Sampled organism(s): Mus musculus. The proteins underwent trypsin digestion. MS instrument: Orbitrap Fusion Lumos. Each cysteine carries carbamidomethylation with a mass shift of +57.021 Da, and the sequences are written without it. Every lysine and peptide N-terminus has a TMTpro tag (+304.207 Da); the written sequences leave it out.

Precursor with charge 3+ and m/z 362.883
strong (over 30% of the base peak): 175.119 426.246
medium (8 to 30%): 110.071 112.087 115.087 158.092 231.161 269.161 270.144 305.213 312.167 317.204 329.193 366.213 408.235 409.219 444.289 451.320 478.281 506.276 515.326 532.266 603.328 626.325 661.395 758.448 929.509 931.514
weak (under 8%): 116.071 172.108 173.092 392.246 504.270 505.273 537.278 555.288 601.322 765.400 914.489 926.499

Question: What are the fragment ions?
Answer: 175.119 [y1 +R]; 329.193 [y3 +PG]; 426.246 [y4 +P]; 555.288 [y5 +E]; 626.325 [y6 +A]; 231.161 [b1²⁺ +R]; 661.395 [b3 +AE]; 758.448 [b4 +P]; 158.092 [y1-NH3]; 312.167 [y3-NH3]; 408.235 [y4-H2O]; 409.219 [y4-NH3]; 537.278 [y5-H2O]; 515.326 [b2-NH3]; 112.087 [Imm-R-NH3]; 305.213 [tag ion]

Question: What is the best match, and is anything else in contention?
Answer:
1. RAEPPGR: confident

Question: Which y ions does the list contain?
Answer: y1, y3, y4, y5 and y6.

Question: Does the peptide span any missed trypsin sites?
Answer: The peptide has 1, after R1.

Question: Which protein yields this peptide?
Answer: Telomerase RNA component interacting RNase (Trir, Q9D735), residues 7 to 13.

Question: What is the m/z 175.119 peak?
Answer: The identity of the m/z 175.119 peak is y1: the last residue (R), charge 1+.